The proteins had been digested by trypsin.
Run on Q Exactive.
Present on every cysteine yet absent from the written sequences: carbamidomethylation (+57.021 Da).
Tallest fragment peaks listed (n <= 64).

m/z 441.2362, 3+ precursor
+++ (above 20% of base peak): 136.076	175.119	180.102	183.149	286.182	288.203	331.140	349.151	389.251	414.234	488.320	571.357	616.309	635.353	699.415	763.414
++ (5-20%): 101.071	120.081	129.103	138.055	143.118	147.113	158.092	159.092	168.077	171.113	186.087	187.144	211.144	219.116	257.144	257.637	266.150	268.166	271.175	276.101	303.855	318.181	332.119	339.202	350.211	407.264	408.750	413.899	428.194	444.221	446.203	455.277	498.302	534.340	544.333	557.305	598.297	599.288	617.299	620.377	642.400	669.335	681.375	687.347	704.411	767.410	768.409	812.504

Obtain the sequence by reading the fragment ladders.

From precursor m/z 441.2362 and charge 3+, the neutral mass comes to 1320.687 Da.

The y series goes from the C-terminus, and its starting value is water plus a proton (19.018):
y1 175.119: +156.101 = R
y2 288.203: +113.084 = L/I
y3 389.251: +101.048 = T
y4 488.320: +99.069 = V
y5 635.353: +147.033 = M(+15.99)
y? 763.414: +128.061 = possibly Q, or A + G
What is left from the last y ion to MH+: 558.28 = a stretch of undetermined residues

We read the b series from the N-terminus, starting from a proton (1.007):
b2 186.087: +185.080 = possibly A + N, or G + Q
b3 349.151: +163.064 = Y
b4 446.203: +97.052 = P
b6 616.309: +170.106 = possibly A + V, or G + L/I
b7 687.347: +71.038 = A

The complement of y 763.414 lies 113.08 from b 446.203: L/I
The complement of y 763.414 lies 57.02 from b 616.309: G

These steps get as far as [185.080 Da]YPLGAM(ox)VTLR, leaving the gaps open. Each L may be isoleucine.

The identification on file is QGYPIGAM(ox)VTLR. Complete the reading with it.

QG accounts for the 185.080 gap (calc. 185.080).
Its calculated mass is 1320.686 Da, and the precursor gives 1320.687.

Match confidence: high, 99%
What each peak is: 488.320 (y4), 389.251 (y3), 136.076 (immonium Y), 699.415 (y7-CH4SO), 175.119 (y1), 571.357 (y5-CH4SO), 183.149 (int PI-CO), 635.353 (y5), 349.151 (b3), 763.414 (y7), 286.182 (y5-CH4SO²⁺), 616.309 (b6), 331.140 (b3-H2O), 288.203 (y2), 446.203 (b4), 687.347 (b7), 101.071 (a1), 599.288 (b6-NH3), 598.297 (b6-H2O), 186.087 (b2), 669.335 (b7-H2O), 168.077 (b2-H2O), 339.202 (int PIGA), 318.181 (y5²⁺), 271.175 (y2-NH3), 158.092 (a2), 143.118 (int IG-CO), 268.166 (int PIG), 211.144 (int PI), 428.194 (b4-H2O), 276.101 (int GAM(ox)), 812.504 (y8-CH4SO), 171.113 (int IG)